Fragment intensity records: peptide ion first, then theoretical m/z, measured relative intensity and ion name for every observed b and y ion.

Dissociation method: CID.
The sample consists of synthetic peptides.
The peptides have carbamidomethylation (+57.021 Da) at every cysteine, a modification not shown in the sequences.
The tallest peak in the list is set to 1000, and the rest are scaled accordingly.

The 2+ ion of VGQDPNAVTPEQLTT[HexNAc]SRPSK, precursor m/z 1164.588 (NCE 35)
400.183/20(b4) 487.299/10(y4) 497.235/30(b5) 574.331/20(y5) 682.315/10(b7) 781.384/140(b8) 878.458/30(y6) 882.432/90(b9)
965.000/1000(y16++) 979.505/30(y7) 999.492/100(b17++) 1048.019/40(b18++) 1086.543/10(y18++) 1092.589/20(y8) 1108.527/50(b11) 1115.053/30(y19++)
1220.648/30(y9) 1349.670/40(b13) 1446.743/280(y11) 1450.717/20(b14) 1547.791/220(y12) 1646.859/50(y13) 1717.897/10(y14) 1928.992/10(y16)

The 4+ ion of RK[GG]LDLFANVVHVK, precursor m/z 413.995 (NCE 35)
147.113/20(y1) 171.448/20(b3+++) 200.127/10(b2++) 241.658/20(y4++) 246.181/30(y2) 247.485/10(b5+++) 256.669/130(b3++) 291.192/30(y5++)
305.180/240(y8+++) 314.182/180(b4++) 342.875/230(y9+++) 348.214/110(y6++) 358.201/30(b8+++) 370.724/290(b5++) 381.217/110(y10+++) 383.240/510(y3)
391.224/20(b9+++) 399.246/50(b2) 444.259/120(b6++) 457.266/580(y8++) 469.933/10(b11+++) 479.777/80(b7++) 482.309/180(y4) 499.624/20(y12+++)
502.956/30(b12+++) 512.330/180(b3) 513.808/1000(y9++) 536.799/130(b8++) 571.322/170(y10++) 581.377/100(y5) 586.333/90(b9++) 627.357/120(b4)
695.420/50(y6) 740.441/40(b5) 766.457/30(y7)

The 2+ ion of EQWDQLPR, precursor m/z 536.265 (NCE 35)
175.119/100(y1) 257.161/20(y4++) 258.108/70(b2) 272.172/1000(y2) 314.674/10(y5++) 385.256/420(y3) 407.714/280(y6++) 444.188/210(b3)
471.743/60(y7++) 513.314/220(y4) 559.215/30(b4) 628.341/290(y5) 687.273/20(b5) 800.357/40(b6) 814.421/260(y6) 897.410/10(b7)
942.479/20(y7)

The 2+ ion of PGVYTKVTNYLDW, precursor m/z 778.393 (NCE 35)
254.150/40(b3) 320.124/150(y2) 417.213/60(b4) 433.208/30(y3) 480.761/10(b9++) 518.261/60(b5) 562.293/50(b10++) 596.271/90(y4)
618.835/90(b11++) 646.356/100(b6) 676.348/1000(b12++) 701.356/30(y11++) 710.314/70(y5) 729.867/30(y12++) 745.424/190(b7) 811.362/80(y6)
846.472/150(b8) 910.430/50(y7) 960.515/160(b9) 1038.526/70(y8) 1123.578/150(b10) 1139.573/90(y9) 1236.662/280(b11) 1302.636/90(y10)
1351.689/90(b12) 1401.705/20(y11)

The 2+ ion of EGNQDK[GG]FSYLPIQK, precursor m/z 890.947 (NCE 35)
275.171/40(y2) 388.255/20(y3) 429.173/10(b4) 467.207/20(b7++) 485.308/1000(y4) 544.200/30(b5) 598.392/260(y5) 619.351/10(y9++)
676.864/10(y10++) 740.893/30(y11++) 753.865/60(b12++) 761.456/110(y6) 786.338/60(b6) 797.915/80(y12++) 817.894/30(b13++) 826.426/70(y13++)
848.488/270(y7) 933.406/70(b7) 995.556/240(y8) 1020.438/30(b8) 1183.501/80(b9) 1237.694/110(y9) 1296.585/330(b10) 1352.721/60(y10)
1506.722/40(b12) 1634.781/10(b13)

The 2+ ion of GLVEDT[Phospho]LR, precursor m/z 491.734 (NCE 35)
171.113/130(b2) 175.119/80(y1) 270.181/200(b3) 288.203/100(y2) 292.626/10(y4++) 357.147/10(y5++) 399.224/130(b4) 406.681/1000(y6++)
463.223/110(y7++) 469.217/150(y3) 514.251/30(b5) 584.244/290(y4) 695.265/190(b6) 713.287/510(y5) 808.349/30(b7) 812.355/340(y6)

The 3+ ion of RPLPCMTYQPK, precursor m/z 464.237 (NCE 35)
244.166/125(y2) 254.161/1000(b2) 312.668/438(b5++) 318.671/312(y5++) 367.245/312(b3) 372.224/62(y3) 378.188/625(b6++) 384.191/250(y6++)
428.712/875(b7++) 510.244/125(b8++) 512.733/188(y8++) 535.287/500(y4) 569.275/1000(y9++) 574.273/312(b9++) 624.329/375(b5) 636.335/812(y5)
755.369/125(b6) 767.376/375(y6)

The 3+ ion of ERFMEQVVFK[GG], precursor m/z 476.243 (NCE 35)
204.616/30(y2++) 217.113/20(b3++) 254.150/150(y3++) 261.156/280(y1) 282.634/10(b4++) 286.151/20(b2) 303.684/60(y4++) 347.155/40(b5++)
367.713/40(y5++) 408.224/1000(y2) 411.184/190(b6++) 432.235/60(y6++) 433.219/30(b3) 460.718/970(b7++) 497.755/20(y7++) 507.293/530(y3)
510.253/760(b8++) 564.260/40(b4) 571.289/30(y8++) 583.787/210(b9++) 606.361/130(y4) 649.340/40(y9++) 693.302/30(b5) 734.420/30(y5)
821.361/80(b6) 920.429/120(b7) 1019.498/10(b8)

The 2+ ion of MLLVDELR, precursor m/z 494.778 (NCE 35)
175.119/10(y1) 245.132/390(b2) 288.203/50(y2) 358.216/250(b3) 372.716/60(y6++) 417.246/50(y3) 429.258/80(y7++) 457.284/130(b4)
532.273/380(y4) 572.311/30(b5) 631.341/510(y5) 701.354/20(b6) 744.425/1000(y6) 814.438/10(b7) 857.509/80(y7)

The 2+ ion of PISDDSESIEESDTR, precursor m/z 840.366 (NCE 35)
276.167/620(y2) 298.176/40(b3) 391.194/60(y3) 413.203/140(b4) 425.201/20(y7++) 478.226/250(y4) 528.230/340(b5) 533.238/20(y9++)
576.754/20(y10++) 607.268/510(y5) 615.262/70(b6) 634.268/20(y11++) 691.781/20(y12++) 735.297/50(y13++) 736.311/1000(y6) 744.305/210(b7)
791.839/50(y14++) 831.337/730(b8) 849.395/280(y7) 936.427/970(y8) 944.421/170(b9) 1065.469/380(y9) 1073.463/190(b10) 1152.501/590(y10)
1202.506/170(b11) 1267.528/280(y11) 1289.538/60(b12) 1382.555/210(y12) 1404.565/820(b13) 1469.587/700(y13) 1505.613/40(b14) 1582.672/10(y14)

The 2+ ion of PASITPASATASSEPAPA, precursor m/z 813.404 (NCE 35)
258.145/10(y3) 355.198/280(y4) 369.213/50(b4) 470.261/360(b5) 484.240/70(y5) 567.314/10(b6) 571.272/80(y6) 638.351/130(b7)
658.304/360(y7) 725.383/80(b8) 729.341/180(y8) 796.420/290(b9) 830.389/260(y9) 897.468/190(b10) 901.426/110(y10) 968.505/330(b11)
988.458/120(y11) 1055.537/130(b12) 1059.495/10(y12) 1142.569/140(b13) 1156.548/1000(y13) 1257.596/130(y14) 1271.611/650(b14) 1439.701/650(b16)